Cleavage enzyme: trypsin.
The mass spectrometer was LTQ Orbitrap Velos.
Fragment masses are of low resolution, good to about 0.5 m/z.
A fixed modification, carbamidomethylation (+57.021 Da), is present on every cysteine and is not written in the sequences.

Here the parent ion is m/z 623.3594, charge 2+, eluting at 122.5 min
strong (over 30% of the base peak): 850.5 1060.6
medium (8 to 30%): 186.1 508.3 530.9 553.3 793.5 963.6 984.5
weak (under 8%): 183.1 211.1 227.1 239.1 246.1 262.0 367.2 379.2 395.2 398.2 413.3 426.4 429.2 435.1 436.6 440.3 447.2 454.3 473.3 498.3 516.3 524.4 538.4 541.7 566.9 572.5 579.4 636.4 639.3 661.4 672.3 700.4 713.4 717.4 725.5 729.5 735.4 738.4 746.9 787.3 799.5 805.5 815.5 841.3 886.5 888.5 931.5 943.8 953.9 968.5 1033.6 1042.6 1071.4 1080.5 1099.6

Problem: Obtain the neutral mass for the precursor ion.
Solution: The expression (m/z − 1.00728) × 2 evaluates to 1244.704 Da.

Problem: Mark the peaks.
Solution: 508.3 y4; 793.5 y6 +WV; 850.5 y7 +G; 963.6 y8 +L; 1060.6 y9 +P; 530.9 y9^2; 186.1 b2 +GK; 639.3 b6; 738.4 b7 +V; 984.5 b9 +FV; 1099.6 b10 +D; 1042.6 y9-H2O; 379.2 b4-NH3

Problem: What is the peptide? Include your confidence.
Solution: GKPLGWVFVDK
Est. probability: 99%
Not ruled out: none in contention

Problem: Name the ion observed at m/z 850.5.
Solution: m/z 850.5: y7, the last 7 residues (GWVFVDK), charge 1+.

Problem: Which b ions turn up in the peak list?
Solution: b2, b6, b7, b9 and b10.

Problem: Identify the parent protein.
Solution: Protein disulfide-isomerase (CGC20_18615, A0A3Q8IS34), residues 244 to 254 (shared; other genes: 1).

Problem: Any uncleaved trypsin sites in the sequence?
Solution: None were missed.